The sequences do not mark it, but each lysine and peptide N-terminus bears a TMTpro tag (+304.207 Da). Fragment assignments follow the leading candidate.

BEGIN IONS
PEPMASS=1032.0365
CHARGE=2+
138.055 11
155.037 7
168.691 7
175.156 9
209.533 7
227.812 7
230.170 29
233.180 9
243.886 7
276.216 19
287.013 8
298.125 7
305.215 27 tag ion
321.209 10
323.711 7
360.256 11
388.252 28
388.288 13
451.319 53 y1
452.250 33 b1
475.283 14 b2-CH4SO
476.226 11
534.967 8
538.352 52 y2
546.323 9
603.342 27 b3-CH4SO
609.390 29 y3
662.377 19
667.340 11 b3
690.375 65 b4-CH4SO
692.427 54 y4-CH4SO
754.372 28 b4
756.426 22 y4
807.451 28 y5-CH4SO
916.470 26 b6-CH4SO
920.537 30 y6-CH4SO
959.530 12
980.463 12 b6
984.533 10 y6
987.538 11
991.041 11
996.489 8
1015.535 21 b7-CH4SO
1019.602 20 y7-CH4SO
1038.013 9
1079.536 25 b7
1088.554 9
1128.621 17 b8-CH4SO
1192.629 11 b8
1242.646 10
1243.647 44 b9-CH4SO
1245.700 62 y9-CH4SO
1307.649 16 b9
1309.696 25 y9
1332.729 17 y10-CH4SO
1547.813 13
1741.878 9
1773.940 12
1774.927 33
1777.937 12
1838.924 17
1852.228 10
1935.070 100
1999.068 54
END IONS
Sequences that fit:
1) M(ox)SQSPEVLDM(ox)ASK (confident)
Elemental formula: C74[13C]14H149N17[15N]4O30S2; Calculated monoisotopic mass: 2062.0572 Da; Error: +0.6 ppm; Bond coverage: 10 of 12; Measured neutral mass: 2062.058 Da; Residues whose order the peaks leave open: S2-Q3, P5-E6

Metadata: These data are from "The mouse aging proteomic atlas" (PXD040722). The analysed material came from Mus musculus. Sample details: strain: C57BL/6J; genotype: wild type; mixed in run: ages 6, 15, 24 and 30 months. The protease used was trypsin. MS used: Orbitrap Fusion Lumos.